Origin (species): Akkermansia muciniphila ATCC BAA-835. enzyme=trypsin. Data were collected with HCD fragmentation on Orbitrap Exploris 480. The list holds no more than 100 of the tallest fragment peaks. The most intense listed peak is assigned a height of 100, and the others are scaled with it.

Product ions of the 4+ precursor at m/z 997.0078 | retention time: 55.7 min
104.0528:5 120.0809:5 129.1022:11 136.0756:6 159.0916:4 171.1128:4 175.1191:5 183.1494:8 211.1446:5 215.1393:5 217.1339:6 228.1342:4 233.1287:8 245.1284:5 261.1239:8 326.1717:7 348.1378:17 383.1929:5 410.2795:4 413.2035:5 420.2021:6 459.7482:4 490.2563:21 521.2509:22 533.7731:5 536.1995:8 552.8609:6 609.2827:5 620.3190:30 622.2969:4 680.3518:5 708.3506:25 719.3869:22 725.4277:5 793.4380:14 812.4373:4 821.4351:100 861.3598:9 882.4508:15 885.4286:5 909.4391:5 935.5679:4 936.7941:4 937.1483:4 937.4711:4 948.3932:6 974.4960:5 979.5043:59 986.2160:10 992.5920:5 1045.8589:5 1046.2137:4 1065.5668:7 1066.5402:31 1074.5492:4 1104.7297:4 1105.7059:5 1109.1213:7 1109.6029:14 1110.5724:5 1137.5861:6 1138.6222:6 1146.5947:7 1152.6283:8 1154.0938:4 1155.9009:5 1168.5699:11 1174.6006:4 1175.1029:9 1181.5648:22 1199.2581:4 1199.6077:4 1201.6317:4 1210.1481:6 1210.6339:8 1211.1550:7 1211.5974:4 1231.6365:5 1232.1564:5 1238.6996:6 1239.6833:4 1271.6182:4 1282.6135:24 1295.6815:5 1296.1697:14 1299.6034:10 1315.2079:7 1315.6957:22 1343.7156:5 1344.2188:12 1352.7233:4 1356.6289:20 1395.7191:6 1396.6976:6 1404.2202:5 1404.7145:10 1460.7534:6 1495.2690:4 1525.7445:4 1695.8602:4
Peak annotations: 104.0528 Imm-M, 120.0809 Imm-F, 136.0756 Imm-Y, 171.1128 int IG, 175.1191 y1, 183.1494 int IP-CO, 211.1446 int IP, 215.1393 int IT, 217.1339 int PF-CO, 233.1287 int PY-CO, 245.1284 int PF, 261.1239 int PY, 326.1717 int PLD, 348.1378 int PFC, 383.1929 int GPLD, 410.2795 int PLAK, 413.2035 int PLDS, 420.2021 y3, 459.7482 b8++, 490.2563 y8++, 521.2509 y4, 533.7731 y9++, 536.1995 int PFCMG, 609.2827 b5, 620.3190 y5, 680.3518 a6, 708.3506 b6, 719.3869 y6, 793.4380 a7, 821.4351 b7, 882.4508 y7, 979.5043 y8, 1065.5668 b9, 1066.5402 y9, 1137.5861 b21-NH3++, 1152.6283 y21++, 1168.5699 b10, 1174.6006 b22++, 1175.1029 b22++ 13C, 1181.5648 y10, 1201.6317 y22-NH3++, 1210.1481 y22++, 1271.6182 a11, 1282.6135 y11, 1295.6815 b24++, 1299.6034 b11, 1315.2079 y24++, 1343.7156 y25++, 1344.2188 y25++ 13C, 1356.6289 b12, 1460.7534 y27++, 1495.2690 b28-NH3++, 1525.7445 y28-NH3++
ID: GRTMYVIPFCMGPLDSPLAKIGIEITDSPYVVTNMR
Conf.: 0.99
Modifications: none; Monoisotopic mass: 3984.0021 Da; Precursor error: -0.0 ppm; Share of listed intensity explained: 70%; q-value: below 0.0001; Source protein: Phosphoenolpyruvate carboxykinase [GTP] (pckG, B2URF0); Residues: 111-146; Measured neutral mass: 3984.002 Da